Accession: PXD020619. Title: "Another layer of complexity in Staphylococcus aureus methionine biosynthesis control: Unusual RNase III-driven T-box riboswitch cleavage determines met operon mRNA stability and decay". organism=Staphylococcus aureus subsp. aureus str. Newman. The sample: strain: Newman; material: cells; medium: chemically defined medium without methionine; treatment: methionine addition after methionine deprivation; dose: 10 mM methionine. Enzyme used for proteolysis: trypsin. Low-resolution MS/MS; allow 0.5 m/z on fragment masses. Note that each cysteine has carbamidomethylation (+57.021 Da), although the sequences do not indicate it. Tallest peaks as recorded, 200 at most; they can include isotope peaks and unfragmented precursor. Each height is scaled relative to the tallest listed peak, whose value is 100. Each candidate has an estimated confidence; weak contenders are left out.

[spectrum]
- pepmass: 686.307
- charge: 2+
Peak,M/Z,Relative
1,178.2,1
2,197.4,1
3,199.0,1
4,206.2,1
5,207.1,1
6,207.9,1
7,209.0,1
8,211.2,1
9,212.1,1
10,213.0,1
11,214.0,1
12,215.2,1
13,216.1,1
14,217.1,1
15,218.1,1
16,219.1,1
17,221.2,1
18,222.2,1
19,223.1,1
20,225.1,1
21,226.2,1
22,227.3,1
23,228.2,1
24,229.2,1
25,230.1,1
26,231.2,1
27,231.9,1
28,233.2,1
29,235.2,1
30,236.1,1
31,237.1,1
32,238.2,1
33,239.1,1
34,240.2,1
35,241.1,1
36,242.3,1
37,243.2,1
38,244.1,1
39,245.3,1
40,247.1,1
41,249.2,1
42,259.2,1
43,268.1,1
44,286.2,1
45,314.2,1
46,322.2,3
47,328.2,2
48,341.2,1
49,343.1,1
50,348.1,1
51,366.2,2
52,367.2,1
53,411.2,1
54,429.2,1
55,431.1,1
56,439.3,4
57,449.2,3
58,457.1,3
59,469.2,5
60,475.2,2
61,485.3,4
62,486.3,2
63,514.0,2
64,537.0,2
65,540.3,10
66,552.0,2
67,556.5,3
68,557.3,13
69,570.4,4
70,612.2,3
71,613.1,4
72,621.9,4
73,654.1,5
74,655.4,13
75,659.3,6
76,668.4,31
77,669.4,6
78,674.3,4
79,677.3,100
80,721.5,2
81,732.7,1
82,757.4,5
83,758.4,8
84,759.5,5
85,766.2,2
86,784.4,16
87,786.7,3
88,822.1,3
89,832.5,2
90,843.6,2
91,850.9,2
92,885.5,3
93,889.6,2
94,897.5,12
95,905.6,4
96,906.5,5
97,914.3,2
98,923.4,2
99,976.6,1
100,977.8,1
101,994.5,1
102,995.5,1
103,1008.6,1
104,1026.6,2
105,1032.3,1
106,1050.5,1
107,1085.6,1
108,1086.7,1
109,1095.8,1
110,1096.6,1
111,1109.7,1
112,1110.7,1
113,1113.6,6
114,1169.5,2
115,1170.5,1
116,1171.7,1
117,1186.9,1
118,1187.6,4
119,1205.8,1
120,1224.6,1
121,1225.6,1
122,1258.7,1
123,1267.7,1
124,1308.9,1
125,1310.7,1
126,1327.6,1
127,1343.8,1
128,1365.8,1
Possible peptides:
  EESELEDAFHR(+10.01) 0.99
PTMs: a heavy SILAC label on R11
Formula: C51[13C]6H84N12[15N]4O23
Share of listed intensity explained: 54%
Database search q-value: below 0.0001
Protein match: Pyruvate carboxylase (pycA, A0A0H3JRU9)
Residues: 176-186
Protein's organism: Staphylococcus aureus
Order taken from the database: S3-E4
Peaks accounted for: 322.2 -> y2 | 457.1 -> b4-18 | 469.2 -> y3 | 540.3 -> y4 | 557.3 -> y9^2 | 570.4 -> b5-18 | 621.9 -> y10^2 | 655.4 -> y5 | 677.3 -> p-18^2 | 784.4 -> y6 | 832.5 -> b7 | 885.5 -> b8-18 | 897.5 -> y7 | 1113.6 -> y9 | 1169.5 -> b10-18 | 1170.5 -> b10-18 M+1 | 1187.6 -> b10